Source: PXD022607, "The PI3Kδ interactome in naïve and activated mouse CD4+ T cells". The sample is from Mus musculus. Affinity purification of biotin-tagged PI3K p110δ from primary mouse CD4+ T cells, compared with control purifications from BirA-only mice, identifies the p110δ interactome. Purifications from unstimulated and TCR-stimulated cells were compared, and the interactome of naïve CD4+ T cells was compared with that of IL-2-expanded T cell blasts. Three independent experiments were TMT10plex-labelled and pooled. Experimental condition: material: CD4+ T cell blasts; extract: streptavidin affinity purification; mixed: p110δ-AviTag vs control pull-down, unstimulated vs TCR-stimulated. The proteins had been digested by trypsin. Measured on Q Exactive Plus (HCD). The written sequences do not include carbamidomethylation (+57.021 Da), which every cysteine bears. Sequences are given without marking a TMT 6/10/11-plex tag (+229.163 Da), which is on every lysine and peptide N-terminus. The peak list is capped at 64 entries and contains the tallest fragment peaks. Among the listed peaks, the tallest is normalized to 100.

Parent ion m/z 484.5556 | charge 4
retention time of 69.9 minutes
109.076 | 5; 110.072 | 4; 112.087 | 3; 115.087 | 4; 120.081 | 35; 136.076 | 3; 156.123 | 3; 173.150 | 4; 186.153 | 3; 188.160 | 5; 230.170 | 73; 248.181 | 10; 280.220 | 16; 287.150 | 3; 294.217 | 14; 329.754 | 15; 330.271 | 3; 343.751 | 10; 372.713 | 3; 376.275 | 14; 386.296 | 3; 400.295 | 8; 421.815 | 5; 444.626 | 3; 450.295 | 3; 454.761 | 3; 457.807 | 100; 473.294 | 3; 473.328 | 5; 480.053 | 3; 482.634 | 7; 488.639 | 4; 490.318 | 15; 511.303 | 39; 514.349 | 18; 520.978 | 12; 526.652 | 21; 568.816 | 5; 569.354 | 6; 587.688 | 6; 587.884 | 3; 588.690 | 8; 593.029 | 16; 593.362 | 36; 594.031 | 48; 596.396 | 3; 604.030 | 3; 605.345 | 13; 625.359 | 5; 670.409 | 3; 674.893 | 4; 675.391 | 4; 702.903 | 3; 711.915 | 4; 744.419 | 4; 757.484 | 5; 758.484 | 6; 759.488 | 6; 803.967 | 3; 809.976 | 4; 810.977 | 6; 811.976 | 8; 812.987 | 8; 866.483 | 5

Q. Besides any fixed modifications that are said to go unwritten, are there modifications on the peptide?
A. The answer is no.

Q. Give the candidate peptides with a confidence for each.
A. KVLDIFRDNK [99%]

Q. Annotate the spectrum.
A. y_1 at 376.275, y_2 at 490.318, y_3 at 605.345, y_5²⁺ at 454.761, y_6²⁺ at 511.303, y_7²⁺ at 568.816, y_8²⁺ at 625.359, y_9²⁺ at 674.893, b_1²⁺ at 294.217, b_2²⁺ at 343.751, b_3²⁺ at 400.295, b_4²⁺ at 457.807, b_5²⁺ at 514.349, b_6²⁺ at 587.884, b_8³⁺ at 482.634, y_2-NH3 at 473.294, y_4-NH3 at 744.419, y_4-NH3²⁺ at 372.713, prec-H2O⁴⁺ at 480.053, immonium R-NH3 at 112.087, immonium F at 120.081, whole tag at 230.170, y_9²⁺ M+1 at 675.391

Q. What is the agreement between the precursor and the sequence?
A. Computed m/z 484.5553, giving +0.6 ppm error.